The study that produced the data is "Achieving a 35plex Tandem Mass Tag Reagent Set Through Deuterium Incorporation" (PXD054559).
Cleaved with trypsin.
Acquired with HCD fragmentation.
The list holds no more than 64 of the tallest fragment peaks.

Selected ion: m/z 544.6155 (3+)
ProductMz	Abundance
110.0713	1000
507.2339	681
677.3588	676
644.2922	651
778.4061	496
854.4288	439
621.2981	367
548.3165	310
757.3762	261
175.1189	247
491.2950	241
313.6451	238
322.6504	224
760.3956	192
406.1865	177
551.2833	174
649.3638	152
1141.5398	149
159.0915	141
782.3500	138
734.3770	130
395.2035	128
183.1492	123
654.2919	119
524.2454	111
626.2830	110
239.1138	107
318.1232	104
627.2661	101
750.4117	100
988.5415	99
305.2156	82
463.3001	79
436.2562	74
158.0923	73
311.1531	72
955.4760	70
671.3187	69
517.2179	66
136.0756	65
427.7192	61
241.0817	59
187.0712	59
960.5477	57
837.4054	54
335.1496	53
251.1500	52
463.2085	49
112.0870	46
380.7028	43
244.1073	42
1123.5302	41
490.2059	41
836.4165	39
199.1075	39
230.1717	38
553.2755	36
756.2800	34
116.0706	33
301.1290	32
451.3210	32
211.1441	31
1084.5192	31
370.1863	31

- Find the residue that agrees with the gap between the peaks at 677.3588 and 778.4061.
  Observed 101.0473, residue mass 101.0477, matched to threonine (T).

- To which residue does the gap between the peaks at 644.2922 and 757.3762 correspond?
  Measured gap 113.0840 versus residue mass 113.0841: a match to leucine or isoleucine (L/I).

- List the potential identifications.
  (tmtpro)-WGETPLHTAC(cam)R (confidence 0.99)

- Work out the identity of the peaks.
  y1: 175.1189
y2: 335.1496
y3: 406.1865
y4: 507.2339
y5: 644.2922
y5^2: 322.6504
y6: 757.3762
y7: 854.4288
y7^2: 427.7192
y8: 955.4760
y9: 1084.5192
y10: 1141.5398
b1: 491.2950
b2: 548.3165
b3: 677.3588
b4: 778.4061
b6: 988.5415
y1-NH3: 158.0923
y2-NH3: 318.1232
y4-NH3: 490.2059
y5-H2O: 626.2830
y5-NH3: 627.2661
y5-H2O^2: 313.6451
y6-H2O^2: 370.1863
y7-H2O: 836.4165
y7-NH3: 837.4054
y10-H2O: 1123.5302
b4-H2O: 760.3956
a1: 463.3001
a3: 649.3638
a4: 750.4117
a6: 960.5477
int. PL-CO: 183.1492
int. GE: 187.0712
int. TP: 199.1075
int. PL: 211.1441
int. HT: 239.1138
int. LH: 251.1500
imm(H): 110.0713
imm(R-NH3): 112.0870
imm(W): 159.0915
tag ion: 305.2156

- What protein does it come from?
  Rabankyrin-5 (ANKFY1, Q9P2R3), residues 490 to 500.

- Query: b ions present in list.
  b1, b2, b3, b4 and b6.

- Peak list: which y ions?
  y1, y2, y3, y4, y5, y6, y7, y8, y9 and y10.